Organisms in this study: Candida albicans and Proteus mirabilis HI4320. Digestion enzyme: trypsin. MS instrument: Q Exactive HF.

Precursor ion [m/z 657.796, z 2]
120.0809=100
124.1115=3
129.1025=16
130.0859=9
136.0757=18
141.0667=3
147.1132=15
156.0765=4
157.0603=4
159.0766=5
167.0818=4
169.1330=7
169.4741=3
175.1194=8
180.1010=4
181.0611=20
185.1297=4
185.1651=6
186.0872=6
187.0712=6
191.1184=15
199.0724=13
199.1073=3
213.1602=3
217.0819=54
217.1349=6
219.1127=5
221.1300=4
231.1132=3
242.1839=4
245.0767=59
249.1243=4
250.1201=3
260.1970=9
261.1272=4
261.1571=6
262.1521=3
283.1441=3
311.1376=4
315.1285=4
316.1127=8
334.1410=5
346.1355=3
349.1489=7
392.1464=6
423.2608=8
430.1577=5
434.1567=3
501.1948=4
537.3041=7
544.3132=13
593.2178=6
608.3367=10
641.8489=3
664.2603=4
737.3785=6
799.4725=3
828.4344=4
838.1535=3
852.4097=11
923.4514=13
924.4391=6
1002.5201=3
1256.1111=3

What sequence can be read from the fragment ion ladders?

In neutral form, the 2+ precursor at m/z 657.796 has a mass of 1313.577 Da.

y series from the C-terminal end, starting value H2O + H+ (19.018):
y1 147.1132: +128.0954 = K
y2 260.1970: +113.0838 = L/I
y3 423.2608: +163.0638 = Y
y4 537.3041: +114.0433 = N
y5 608.3367: +71.0326 = A
y6 737.3785: +129.0418 = E
y7 852.4097: +115.0312 = D
y8 923.4514: +71.0417 = A
Gap from the last y ion to MH+: 391.13 = a gap, left open

Series: b; read from: N-terminus; start: a proton (1.007):
b2 245.0767: +244.0694 = a gap consistent with D + E, or M(+15.99) + P
b3 392.1464: +147.0697 = F

Sequence with mass gaps: [244.0694 Da]FADEANYLK. L stands for leucine or isoleucine, which have the same mass.

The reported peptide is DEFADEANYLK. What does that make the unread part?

Gap 244.0694 -> DE (244.070)
Total: 1313.578 Da calculated, 1313.577 Da from the precursor.

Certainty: 0.99
What each peak is:
immonium F	120.0809
y(1)-H2O	129.1025
y(1)-NH3	130.0859
immonium Y	136.0757
y(1)	147.1132
int(AD-CO)	159.0766
int(AN)	186.0872
int(AD)	187.0712
int(FA-CO)	191.1184
a(2)	217.0819
int(FA)	219.1127
b(2)	245.0767
y(2)	260.1970
int(EAN)	315.1285
int(ADE)	316.1127
int(FAD)	334.1410
int(ANY)	349.1489
b(3)	392.1464
y(3)	423.2608
int(DEAN)	430.1577
y(4)	537.3041
y(5)	608.3367
y(6)	737.3785
y(7)	852.4097
y(8)	923.4514